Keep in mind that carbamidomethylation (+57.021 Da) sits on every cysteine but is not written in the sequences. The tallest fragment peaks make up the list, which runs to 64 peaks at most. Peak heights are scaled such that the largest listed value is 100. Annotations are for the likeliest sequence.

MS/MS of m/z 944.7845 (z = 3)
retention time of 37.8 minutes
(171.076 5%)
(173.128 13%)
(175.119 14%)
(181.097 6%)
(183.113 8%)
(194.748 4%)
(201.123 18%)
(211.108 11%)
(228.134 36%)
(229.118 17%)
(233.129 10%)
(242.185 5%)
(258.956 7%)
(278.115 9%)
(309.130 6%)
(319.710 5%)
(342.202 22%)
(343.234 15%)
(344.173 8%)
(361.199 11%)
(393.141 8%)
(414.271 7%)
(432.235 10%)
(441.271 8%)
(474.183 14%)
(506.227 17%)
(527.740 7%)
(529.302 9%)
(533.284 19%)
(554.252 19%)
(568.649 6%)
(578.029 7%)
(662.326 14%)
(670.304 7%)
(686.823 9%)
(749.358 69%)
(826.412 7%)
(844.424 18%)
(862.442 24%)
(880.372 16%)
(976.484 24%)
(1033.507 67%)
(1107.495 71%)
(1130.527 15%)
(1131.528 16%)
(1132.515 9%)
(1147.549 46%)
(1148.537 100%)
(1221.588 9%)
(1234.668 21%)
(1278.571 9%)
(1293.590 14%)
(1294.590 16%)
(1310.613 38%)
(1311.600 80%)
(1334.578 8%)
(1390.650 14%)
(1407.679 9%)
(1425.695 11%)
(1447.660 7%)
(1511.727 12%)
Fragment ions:
175.119 y1 +R
361.199 y2 +W
432.235 y3 +A
533.284 y4 +T
662.326 y5 +E
749.358 y6 +S
862.442 y7 +I
976.484 y8 +N
1033.507 y9 +G
1148.537 y10 +N(deam)
1311.600 y11 +Y
1511.727 y13 +SL
1221.588 y22++
228.134 b2 +IN
506.227 b4 +YD
1107.495 b10
554.252 b10++
344.173 y2-NH3
844.424 y7-H2O
1130.527 y10-H2O
1293.590 y11-H2O
211.108 b2-NH3
1390.650 b13-H2O
173.128 int SL-CO
183.113 int SL-H2O
201.123 int SL
229.118 int DI
278.115 int NY
393.141 int NYD
474.183 int PSSSD
1131.528 y10-H2O M+1
1294.590 y11-H2O M+1
Top candidate: INYDKPSSSDITSLYN(deam)GNISETAWR (70%) or INYDKPSSSDITSLYNGNISETAWR with an M+1 precursor (5%)
Either deamidation, or the instrument picked a heavier isotope.
Observed mass: 2831.332 Da

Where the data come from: Sample from Flavobacterium johnsoniae UW101. Experimental condition: strain: UW101; extract: SDS-PAGE gel bands, trypsin digest. Peptides were generated by digestion with trypsin. The spectra were recorded on Orbitrap Fusion Lumos.